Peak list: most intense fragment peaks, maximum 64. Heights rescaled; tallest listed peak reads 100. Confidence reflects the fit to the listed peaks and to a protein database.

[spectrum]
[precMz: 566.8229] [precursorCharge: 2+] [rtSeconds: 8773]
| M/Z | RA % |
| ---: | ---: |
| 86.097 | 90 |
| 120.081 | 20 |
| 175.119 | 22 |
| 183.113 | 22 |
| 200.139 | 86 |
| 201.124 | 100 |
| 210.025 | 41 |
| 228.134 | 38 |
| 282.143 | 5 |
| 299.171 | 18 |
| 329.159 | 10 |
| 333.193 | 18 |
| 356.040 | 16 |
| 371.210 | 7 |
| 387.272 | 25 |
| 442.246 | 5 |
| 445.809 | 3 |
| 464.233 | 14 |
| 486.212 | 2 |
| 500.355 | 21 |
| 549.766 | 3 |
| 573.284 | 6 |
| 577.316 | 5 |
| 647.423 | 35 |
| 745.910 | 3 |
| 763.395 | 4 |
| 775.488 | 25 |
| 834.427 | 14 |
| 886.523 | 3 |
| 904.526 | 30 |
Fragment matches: {"y1 +R": 175.119, "y3 +LV": 387.272, "y4 +L": 500.355, "y5 +F": 647.423, "y6 +Q": 775.488, "y7 +E": 904.526, "y7-H2O": 886.523, "a2": 201.124, "imm. L/I": 86.097, "imm. F": 120.081}
Putative peptide: DLEQFLLVR (prob. 99%)
Chemical formula: C52H85N13O15; Calculated monoisotopic mass: 1131.6288 Da; Error: +2.2 ppm; Intensity explained: 54%; From protein: Uridine diphosphate glucose pyrophosphatase NUDT14 (C50F4.16, Q95ZW9); Position in protein: 53-61; Species: Caenorhabditis elegans; Measured neutral mass: 1131.631 Da; Residues whose order the peaks leave open: D1-L2, L7-V8
Likely interfering peptide: NLAAWLMWK, 2+, precursor 566.80. Ions: b2 228.134, b3 299.171, y2 333.193, y3 464.233, y4 577.316, y5 763.395

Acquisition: Organism: Caenorhabditis elegans. Digestion was done with trypsin. The instrument in this experiment was Q Exactive.